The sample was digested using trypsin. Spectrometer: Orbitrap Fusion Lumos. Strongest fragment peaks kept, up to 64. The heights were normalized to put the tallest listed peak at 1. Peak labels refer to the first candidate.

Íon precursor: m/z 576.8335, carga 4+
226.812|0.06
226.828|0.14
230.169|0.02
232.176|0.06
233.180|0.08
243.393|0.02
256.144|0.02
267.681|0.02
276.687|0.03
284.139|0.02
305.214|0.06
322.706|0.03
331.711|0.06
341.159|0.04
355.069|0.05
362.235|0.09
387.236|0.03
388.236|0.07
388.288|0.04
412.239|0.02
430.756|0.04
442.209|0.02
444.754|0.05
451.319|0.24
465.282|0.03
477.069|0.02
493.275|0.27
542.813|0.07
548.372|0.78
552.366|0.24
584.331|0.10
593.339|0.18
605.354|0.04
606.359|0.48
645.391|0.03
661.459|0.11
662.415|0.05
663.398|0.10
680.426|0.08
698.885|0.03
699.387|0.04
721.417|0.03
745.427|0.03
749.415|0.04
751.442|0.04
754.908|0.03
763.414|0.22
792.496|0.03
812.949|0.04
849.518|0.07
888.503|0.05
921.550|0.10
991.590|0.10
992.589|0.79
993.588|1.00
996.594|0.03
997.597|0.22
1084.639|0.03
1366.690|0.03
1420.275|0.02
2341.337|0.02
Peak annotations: 451.319 = y1, 552.366 = y2, 276.687 = y2(2+), 680.426 = y3, 993.588 = y12(2+), 751.442 = b4, 888.503 = b5, 444.754 = b5(2+), 493.275 = b6(2+), 542.813 = b7(2+), 593.339 = b8(2+), 763.414 = b11(2+), 812.949 = b12(2+), 267.681 = y2-H2O(2+), 662.415 = y3-H2O, 663.398 = y3-NH3, 331.711 = y3-H2O(2+), 584.331 = b8-H2O(2+), 754.908 = b11-NH3(2+), 256.144 = int(PW-CO), 284.139 = int(PW), 341.159 = int(PWG), 442.209 = int(TPWG), 305.214 = intact tag
Suggested sequence: NFGK[TMTpro]HPVTPWGVQTK[TMTpro]
Estimated probability: 0.99
Lower-ranked matches: n/a
Formula: C95[13C]14H168N24[15N]4O26
Calculated mass: 2303.3036 Da
Precursor mass error: +0.6 ppm
Observed mass: 2303.305 Da